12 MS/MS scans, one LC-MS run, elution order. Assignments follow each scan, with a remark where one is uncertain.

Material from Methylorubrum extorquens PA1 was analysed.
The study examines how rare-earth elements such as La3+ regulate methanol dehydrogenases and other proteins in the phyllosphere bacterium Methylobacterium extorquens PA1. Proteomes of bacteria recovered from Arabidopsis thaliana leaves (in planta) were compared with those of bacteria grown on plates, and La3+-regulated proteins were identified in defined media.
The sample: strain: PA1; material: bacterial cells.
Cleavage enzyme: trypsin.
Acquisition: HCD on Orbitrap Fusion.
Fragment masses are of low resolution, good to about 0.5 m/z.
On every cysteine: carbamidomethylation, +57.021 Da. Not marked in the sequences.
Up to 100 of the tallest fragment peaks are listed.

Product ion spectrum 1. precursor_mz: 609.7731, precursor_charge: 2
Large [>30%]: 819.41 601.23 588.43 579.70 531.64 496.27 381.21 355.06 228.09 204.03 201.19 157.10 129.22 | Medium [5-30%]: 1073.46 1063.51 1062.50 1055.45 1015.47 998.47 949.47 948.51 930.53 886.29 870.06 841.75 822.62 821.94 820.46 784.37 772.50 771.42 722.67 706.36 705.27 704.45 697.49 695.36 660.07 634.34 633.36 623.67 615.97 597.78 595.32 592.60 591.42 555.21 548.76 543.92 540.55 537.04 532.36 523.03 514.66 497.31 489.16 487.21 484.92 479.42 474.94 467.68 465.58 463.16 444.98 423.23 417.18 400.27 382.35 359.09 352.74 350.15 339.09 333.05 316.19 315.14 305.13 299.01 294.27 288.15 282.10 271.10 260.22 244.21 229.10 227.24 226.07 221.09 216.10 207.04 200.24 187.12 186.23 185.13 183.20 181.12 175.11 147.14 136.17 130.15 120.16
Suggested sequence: [Carbamyl]-LNEDAHYEGK, probability 90%
Mods: carbamylation on the N-terminus
Mass error: +0.3 ppm
Backbone bonds with an ion: 8 of 9
Precursor neutral mass: 1217.532 Da
Order not fixed by the main ion series: Y7-E8
Labelled peaks: 129.22 -> a1, 136.17 -> immonium Y, 147.14 -> y1, 157.10 -> b1, 204.03 -> y2, 271.10 -> b2, 316.19 -> y3-NH3, 352.74 -> y6(2+), 400.27 -> b3, 474.94 -> y8(2+), 487.21 -> a4, 496.27 -> y4, 531.64 -> y9(2+), 601.23 -> prec-H2O(2+), 633.36 -> y5, 634.34 -> y5 M+1, 704.45 -> y6, 705.27 -> y6 M+1, 819.41 -> y7, 820.46 -> y7 M+1, 948.51 -> y8, 949.47 -> y8 M+1, 1015.47 -> b8, 1055.45 -> b9-NH3, 1062.50 -> y9, 1063.51 -> y9 M+1

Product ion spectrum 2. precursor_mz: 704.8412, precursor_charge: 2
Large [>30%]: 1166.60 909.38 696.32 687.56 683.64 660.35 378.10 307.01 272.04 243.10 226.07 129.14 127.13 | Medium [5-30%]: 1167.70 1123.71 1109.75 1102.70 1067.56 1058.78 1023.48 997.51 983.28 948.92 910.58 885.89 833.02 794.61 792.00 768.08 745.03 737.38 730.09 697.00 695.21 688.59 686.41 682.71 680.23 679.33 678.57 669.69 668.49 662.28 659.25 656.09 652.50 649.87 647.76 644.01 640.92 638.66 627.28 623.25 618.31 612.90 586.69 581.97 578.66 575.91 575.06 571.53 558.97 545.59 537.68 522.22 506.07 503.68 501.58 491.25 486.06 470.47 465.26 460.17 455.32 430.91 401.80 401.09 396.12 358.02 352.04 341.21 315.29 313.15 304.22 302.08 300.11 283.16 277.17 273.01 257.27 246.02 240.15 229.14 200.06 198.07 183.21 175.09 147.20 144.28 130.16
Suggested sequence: [Carbamyl]-AKGSLDDTSIACK, probability 80% or AK[Carbamyl]GSLDDTSIACK, probability 5%
Same sequence; the site is what is uncertain.
Precursor neutral mass: 1407.668 Da
Labelled peaks (best match): 129.14 -> y1-H2O, 147.20 -> y1, 226.07 -> b2-NH3, 243.10 -> b2, 272.04 -> a3, 283.16 -> b3-NH3, 300.11 -> b3, 307.01 -> y2, 378.10 -> y3, 455.32 -> y8(2+), 491.25 -> y4, 909.38 -> y8, 1166.60 -> y11, 1167.70 -> y11 M+1

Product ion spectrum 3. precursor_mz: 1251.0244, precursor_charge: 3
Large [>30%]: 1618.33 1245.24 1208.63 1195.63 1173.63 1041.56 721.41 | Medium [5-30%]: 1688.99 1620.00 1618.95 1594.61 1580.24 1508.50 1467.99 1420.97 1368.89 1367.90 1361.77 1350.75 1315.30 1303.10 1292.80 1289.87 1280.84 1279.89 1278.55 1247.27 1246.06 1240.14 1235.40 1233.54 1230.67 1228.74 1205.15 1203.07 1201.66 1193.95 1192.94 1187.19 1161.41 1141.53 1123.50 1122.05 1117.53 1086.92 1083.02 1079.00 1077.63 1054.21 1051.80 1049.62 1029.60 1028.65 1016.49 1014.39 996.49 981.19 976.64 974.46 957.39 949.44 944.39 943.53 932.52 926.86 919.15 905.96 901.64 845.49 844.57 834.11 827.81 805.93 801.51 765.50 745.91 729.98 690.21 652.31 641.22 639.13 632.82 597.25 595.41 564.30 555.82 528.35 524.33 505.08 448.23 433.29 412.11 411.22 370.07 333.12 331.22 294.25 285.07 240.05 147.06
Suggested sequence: AASGTKPNALQQPLKPSPELAAIVGDNPLPRGEVVSK picked at isotope +1, probability 30%
Precursor neutral mass: 3750.051 Da (M+1 peak)
Labelled peaks: 147.06 -> y1, 333.12 -> y3, 595.41 -> b7-H2O, 632.82 -> b13(2+), 1041.56 -> b21-H2O(2+), 1123.50 -> y22(2+), 1187.19 -> y23(2+), 1195.63 -> y11, 1278.55 -> b26(2+), 1350.75 -> y13-NH3, 1367.90 -> y13, 1368.89 -> y13 M+1, 1618.33 -> y31(2+)

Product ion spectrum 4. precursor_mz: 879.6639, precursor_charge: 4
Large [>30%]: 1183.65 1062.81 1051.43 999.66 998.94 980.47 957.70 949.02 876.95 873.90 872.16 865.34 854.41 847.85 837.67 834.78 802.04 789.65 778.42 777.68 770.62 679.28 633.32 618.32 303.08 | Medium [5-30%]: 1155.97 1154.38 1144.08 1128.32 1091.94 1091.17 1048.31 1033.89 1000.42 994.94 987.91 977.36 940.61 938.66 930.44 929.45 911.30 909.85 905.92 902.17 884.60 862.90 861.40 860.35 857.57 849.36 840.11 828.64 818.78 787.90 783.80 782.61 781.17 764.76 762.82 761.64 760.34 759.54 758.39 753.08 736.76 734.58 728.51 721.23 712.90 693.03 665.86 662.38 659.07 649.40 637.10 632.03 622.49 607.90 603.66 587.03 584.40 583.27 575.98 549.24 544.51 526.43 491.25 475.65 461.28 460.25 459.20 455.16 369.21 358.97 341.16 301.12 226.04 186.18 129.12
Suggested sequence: TPGHPEYHFTTGVETTTGPLGQGVAN[Deamidated]SVGMAMGGR, probability 98%
Mods: deamidation on N26
Mass error: +0.6 ppm
Backbone bonds with an ion: 15 of 34
Precursor neutral mass: 3514.626 Da
Order not fixed by the main ion series: T1-H8, F9-T10, T11-V13, T15-G18, P19-L20, G29-M30, A31-R35
Labelled peaks: 460.25 -> b8(2+), 491.25 -> y5, 584.40 -> b10(2+), 679.28 -> y7, 712.90 -> b13(2+), 760.34 -> y8-H2O, 770.62 -> b22(3+), 777.68 -> b14(2+), 778.42 -> y8, 789.65 -> b23(3+), 802.04 -> y17(2+), 865.34 -> y9, 957.70 -> b18(2+), 980.47 -> y10, 1051.43 -> y11, 1062.81 -> b20(2+), 1091.17 -> b21(2+), 1183.65 -> b23(2+)

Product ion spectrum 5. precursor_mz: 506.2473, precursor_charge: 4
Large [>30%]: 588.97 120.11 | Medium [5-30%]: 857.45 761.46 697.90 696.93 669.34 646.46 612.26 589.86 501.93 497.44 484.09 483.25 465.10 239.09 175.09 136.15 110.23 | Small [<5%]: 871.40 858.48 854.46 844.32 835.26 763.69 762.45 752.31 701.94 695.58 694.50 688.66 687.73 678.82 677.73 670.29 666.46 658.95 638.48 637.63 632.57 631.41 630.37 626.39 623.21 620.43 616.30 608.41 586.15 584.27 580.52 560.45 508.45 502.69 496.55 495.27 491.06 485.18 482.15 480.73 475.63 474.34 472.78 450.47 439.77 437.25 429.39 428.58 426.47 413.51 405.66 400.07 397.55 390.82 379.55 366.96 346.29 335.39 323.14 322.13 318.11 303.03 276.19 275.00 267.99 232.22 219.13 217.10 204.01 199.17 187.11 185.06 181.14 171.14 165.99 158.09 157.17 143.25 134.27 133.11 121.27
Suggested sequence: HTPFFTN[Deamidated]YRPQFYFR, probability 90% or HTPFFTNYRPQ[Deamidated]FYFR, probability 10%
Same sequence; the site is what is uncertain.
Mods: deamidation on N7
Mass error: +0.8 ppm
Backbone bonds with an ion: 8 of 14
Precursor neutral mass: 2020.960 Da
Order not fixed by the main ion series: H1-T2, P3-F4, Y8-R9, P10-Y13
Labelled peaks (best match): 120.11 -> immonium F, 136.15 -> immonium Y, 157.17 -> y1-H2O, 175.09 -> y1, 239.09 -> b2, 322.13 -> y2, 465.10 -> y10(3+) or b4-H2O, 483.25 -> b4, 484.09 -> b4 M+1, 501.93 -> prec-H2O(4+), 588.97 -> y8(2+), 612.26 -> b5-H2O, 630.37 -> b5, 631.41 -> b5 M+1, 646.46 -> y9(2+), 696.93 -> y10(2+), 761.46 -> y11-H2O(2+), 857.45 -> y6, 858.48 -> y6 M+1

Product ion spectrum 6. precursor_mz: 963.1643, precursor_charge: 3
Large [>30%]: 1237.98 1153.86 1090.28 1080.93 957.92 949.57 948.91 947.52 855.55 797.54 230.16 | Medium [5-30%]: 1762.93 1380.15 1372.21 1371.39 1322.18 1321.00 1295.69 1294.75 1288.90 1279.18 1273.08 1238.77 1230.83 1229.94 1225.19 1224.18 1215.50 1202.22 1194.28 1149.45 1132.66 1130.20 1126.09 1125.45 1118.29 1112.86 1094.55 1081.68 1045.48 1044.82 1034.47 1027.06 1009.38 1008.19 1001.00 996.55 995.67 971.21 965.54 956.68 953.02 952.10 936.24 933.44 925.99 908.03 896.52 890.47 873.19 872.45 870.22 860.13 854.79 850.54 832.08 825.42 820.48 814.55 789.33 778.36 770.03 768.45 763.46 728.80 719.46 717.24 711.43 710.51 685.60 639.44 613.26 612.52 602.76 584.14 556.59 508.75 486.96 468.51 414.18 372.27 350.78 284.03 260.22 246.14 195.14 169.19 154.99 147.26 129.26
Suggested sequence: none found
Precursor neutral mass: 2886.471 Da

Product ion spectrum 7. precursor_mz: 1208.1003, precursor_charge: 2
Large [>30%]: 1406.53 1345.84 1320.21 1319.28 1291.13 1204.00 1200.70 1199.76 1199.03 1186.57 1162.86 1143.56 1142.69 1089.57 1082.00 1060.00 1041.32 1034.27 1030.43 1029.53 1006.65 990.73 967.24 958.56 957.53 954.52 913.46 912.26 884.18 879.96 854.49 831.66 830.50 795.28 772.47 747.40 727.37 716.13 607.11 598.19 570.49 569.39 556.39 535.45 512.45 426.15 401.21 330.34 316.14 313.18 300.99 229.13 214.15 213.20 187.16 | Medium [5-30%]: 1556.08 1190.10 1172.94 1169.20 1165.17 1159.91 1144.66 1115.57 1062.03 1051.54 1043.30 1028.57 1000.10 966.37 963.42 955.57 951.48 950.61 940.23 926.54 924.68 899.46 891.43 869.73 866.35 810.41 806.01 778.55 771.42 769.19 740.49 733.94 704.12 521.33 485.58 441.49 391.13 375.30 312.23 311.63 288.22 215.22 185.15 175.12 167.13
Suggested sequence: ITDVIDSDTAQLIAEEMGHTVR picked at isotope +1, probability 99%
Mods: none
Backbone bonds with an ion: 10 of 21
Precursor neutral mass: 2414.186 Da (M+1 peak)
Order not fixed by the main ion series: I1-T2, V4-D8, T9-L12, E15-M17, T20-V21
Labelled peaks: 175.12 -> y1, 187.16 -> a2, 215.22 -> b2, 312.23 -> b3-H2O, 330.34 -> b3, 375.30 -> y3, 512.45 -> y4, 569.39 -> y5, 778.55 -> y14(2+), 958.56 -> y8, 1029.53 -> y9, 1030.43 -> y9 M+1, 1043.30 -> y19(2+), 1142.69 -> y10, 1143.56 -> y10 M+1, 1199.03 -> prec-H2O(2+)

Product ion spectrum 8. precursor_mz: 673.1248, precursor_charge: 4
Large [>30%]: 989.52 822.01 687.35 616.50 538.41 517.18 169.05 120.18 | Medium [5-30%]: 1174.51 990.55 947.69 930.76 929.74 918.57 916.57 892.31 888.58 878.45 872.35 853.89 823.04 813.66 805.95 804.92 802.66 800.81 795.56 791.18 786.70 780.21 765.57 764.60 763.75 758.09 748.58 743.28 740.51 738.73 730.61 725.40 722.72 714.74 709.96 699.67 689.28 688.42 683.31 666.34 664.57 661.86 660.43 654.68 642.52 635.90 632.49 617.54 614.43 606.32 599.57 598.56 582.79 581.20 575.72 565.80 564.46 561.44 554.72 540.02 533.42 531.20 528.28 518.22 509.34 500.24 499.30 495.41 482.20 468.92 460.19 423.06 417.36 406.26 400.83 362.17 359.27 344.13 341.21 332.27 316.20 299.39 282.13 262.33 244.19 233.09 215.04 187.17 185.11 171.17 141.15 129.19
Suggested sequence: LTFSTDLKPAVAQAQAVFIAVGTPSR picked at isotope +1, probability 99%
Mods: none
Backbone bonds with an ion: 12 of 25
Precursor neutral mass: 2688.470 Da (M+1 peak)
Order not fixed by the main ion series: L1-T2, S4-K8, P9-Q15, F18-I19, S25-R26
Labelled peaks: 120.18 -> immonium F, 187.17 -> a2, 215.04 -> b2, 244.19 -> y2-H2O, 262.33 -> y2, 359.27 -> y3, 362.17 -> b3, 460.19 -> y4, 499.30 -> y5-H2O, 500.24 -> y5-H2O M+1, 517.18 -> y5, 518.22 -> y5 M+1, 616.50 -> y6, 617.54 -> y6 M+1, 687.35 -> y7, 688.42 -> y7 M+1, 722.72 -> b14(2+) or y14(2+), 786.70 -> b15(2+), 822.01 -> b16(2+), 892.31 -> y18(2+), 947.69 -> y9

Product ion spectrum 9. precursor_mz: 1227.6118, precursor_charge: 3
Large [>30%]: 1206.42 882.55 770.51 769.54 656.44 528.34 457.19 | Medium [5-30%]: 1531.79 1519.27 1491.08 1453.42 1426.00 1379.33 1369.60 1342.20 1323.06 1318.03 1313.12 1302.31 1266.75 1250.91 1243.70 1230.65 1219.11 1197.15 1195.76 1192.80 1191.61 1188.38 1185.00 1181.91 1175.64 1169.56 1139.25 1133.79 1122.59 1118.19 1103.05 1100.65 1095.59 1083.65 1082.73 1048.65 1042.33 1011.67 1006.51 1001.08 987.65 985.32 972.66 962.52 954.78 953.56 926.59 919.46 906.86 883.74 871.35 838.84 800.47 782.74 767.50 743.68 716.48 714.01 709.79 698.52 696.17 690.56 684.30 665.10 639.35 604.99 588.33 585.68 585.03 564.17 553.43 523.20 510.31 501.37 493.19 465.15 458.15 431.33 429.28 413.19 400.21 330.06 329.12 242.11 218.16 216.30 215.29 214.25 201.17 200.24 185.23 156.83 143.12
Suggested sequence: DGSKLSQPLNSALIADDEEDADEALEAIIQAPAAAK picked at isotope +1, probability 80% or DGSKLSQPLN[Deamidated]SALIADDEEDADEALEAIIQAPAAAK, probability 10%
Deamidation and a 13C precursor both add about 1 Da.
Precursor neutral mass: 3679.814 Da (M+1 peak)
Labelled peaks (best match): 218.16 -> y2, 242.11 -> b3-H2O, 329.12 -> y7(2+), 457.19 -> y5, 458.15 -> y5 M+1, 501.37 -> b5, 510.31 -> y6-H2O, 528.34 -> y6, 588.33 -> b6, 639.35 -> y7-NH3, 656.44 -> y7, 716.48 -> b7, 769.54 -> y8, 770.51 -> y8 M+1, 882.55 -> y9, 883.74 -> y9 M+1, 926.59 -> b9, 953.56 -> y10, 1082.73 -> y11, 1195.76 -> y12, 1266.75 -> y13

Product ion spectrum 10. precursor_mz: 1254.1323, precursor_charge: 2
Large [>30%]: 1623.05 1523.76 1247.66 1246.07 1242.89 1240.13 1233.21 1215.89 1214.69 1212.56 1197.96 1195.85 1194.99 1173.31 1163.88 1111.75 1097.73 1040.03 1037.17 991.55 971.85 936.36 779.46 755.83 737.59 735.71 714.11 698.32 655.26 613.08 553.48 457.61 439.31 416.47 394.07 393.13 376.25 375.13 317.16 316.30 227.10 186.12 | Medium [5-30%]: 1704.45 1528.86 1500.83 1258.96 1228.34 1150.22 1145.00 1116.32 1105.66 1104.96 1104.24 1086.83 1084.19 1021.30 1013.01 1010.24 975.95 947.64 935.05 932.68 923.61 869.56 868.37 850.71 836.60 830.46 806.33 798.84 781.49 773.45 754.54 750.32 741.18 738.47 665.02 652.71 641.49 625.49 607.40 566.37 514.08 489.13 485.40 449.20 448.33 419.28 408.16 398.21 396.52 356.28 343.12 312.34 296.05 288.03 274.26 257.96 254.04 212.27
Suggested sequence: GNANVINAMVPLANMFGYVN[Deamidated]QLR, probability 40%
Precursor neutral mass: 2506.250 Da
Labelled peaks: 416.47 -> y3, 439.31 -> b5-NH3, 714.11 -> y12(2+), 737.59 -> b8-NH3, 754.54 -> b8, 850.71 -> y7, 1194.99 -> b12, 1195.85 -> b12 M+1, 1242.89 -> y10, 1523.76 -> y13, 1623.05 -> y14

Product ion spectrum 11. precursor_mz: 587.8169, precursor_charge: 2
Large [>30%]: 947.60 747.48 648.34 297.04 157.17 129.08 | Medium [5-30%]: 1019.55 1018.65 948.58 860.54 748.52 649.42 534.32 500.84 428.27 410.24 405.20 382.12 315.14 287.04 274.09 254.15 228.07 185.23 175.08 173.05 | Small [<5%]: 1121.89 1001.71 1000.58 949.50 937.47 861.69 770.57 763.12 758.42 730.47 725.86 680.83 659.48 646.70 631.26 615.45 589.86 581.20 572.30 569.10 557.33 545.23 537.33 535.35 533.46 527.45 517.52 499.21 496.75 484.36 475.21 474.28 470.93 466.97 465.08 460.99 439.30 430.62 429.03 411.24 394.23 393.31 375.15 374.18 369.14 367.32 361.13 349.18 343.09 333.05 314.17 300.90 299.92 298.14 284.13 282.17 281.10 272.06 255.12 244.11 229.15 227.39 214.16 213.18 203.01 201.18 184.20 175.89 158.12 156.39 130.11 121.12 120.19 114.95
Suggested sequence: [Carbamyl]-IASIVNEMVR, probability 85%
Mods: carbamylation on the N-terminus
Mass error: +1.4 ppm
Backbone bonds with an ion: 9 of 9
Precursor neutral mass: 1173.619 Da
Order not fixed by the main ion series: none
Labelled peaks: 129.08 -> a1, 157.17 -> b1, 175.08 -> y1, 228.07 -> b2, 274.09 -> y2, 297.04 -> b3-H2O, 315.14 -> b3, 405.20 -> y3, 410.24 -> b4-H2O, 411.24 -> b4-H2O M+1, 428.27 -> b4, 474.28 -> y8(2+), 527.45 -> b5, 534.32 -> y4, 631.26 -> y5-NH3, 648.34 -> y5, 649.42 -> y5 M+1, 730.47 -> y6-NH3, 747.48 -> y6, 748.52 -> y6 M+1, 770.57 -> b7, 860.54 -> y7, 861.69 -> y7 M+1, 947.60 -> y8, 948.58 -> y8 M+1, 1018.65 -> y9, 1019.55 -> y9 M+1

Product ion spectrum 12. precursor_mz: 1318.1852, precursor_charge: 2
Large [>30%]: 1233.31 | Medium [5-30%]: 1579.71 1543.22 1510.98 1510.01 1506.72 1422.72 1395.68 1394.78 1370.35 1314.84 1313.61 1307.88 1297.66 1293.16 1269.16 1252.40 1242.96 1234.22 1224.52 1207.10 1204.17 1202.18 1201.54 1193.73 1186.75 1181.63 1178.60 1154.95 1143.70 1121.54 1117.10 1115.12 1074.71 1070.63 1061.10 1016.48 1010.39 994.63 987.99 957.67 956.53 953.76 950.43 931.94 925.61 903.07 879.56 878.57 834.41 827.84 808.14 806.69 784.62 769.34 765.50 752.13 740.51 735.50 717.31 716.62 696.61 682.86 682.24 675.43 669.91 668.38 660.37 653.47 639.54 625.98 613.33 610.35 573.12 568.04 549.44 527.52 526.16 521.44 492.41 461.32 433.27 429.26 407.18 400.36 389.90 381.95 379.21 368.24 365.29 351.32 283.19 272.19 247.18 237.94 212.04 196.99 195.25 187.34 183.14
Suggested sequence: GLPPALFTVGTADPLLDDTLYMSAR picked at isotope +1, probability 70%
Precursor neutral mass: 2634.356 Da (M+1 peak)
Labelled peaks: 365.29 -> b4, 521.44 -> a6, 549.44 -> b6, 610.35 -> y5-NH3, 668.38 -> a7, 696.61 -> b7, 740.51 -> y6, 769.34 -> a8, 878.57 -> b9-H2O, 925.61 -> a10, 953.76 -> b10, 956.53 -> y8, 1297.66 -> y11, 1394.78 -> y12, 1395.68 -> y12 M+1, 1422.72 -> a15